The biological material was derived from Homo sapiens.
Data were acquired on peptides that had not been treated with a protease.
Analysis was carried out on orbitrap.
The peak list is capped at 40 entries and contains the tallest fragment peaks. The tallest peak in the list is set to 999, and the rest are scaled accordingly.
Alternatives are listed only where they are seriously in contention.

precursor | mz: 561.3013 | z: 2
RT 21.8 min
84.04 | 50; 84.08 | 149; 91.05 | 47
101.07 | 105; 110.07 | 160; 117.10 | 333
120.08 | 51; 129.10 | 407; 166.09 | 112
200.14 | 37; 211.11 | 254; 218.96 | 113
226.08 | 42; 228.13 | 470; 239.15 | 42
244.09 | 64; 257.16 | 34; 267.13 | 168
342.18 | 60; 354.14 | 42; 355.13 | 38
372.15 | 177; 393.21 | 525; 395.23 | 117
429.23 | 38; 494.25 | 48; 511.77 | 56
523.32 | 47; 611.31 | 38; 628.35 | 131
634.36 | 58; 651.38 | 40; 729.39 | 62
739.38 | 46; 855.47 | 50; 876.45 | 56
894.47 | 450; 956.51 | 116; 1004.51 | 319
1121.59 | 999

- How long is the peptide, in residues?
  It contains 9 residues.

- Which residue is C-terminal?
  F, that is, phenylalanine.

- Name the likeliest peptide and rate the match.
  1. VQNEQKKTF - 99%

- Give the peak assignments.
  Imm-E-H2O at 84.04, Imm-K-NH3 at 84.08, Imm-Q at 101.07, Imm-F at 120.08, y_1+ at 166.09, a_2+ at 200.14, b_2-NH3+ at 211.11, int. NE-H2O at 226.08, b_2+ at 228.13, int. NE at 244.09, int. QK at 257.16, y_2+ at 267.13, b_3+ at 342.18, int. QNE-H2O at 354.14, int. QNE at 372.15, y_3+ at 395.23, y_8++ at 511.77, y_4+ at 523.32, y_5-NH3+ at 634.36, y_5+ at 651.38, b_7+ at 855.47, y_7-H2O+ at 876.45, y_7+ at 894.47, b_8+ at 956.51, y_8-H2O+ at 1004.51, prec+ at 1121.59

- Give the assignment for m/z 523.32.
  mz=523.32; ion=y_4+; description=the last 4 residues (KKTF), charge 1+

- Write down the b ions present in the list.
  b2, b3, b7 and b8.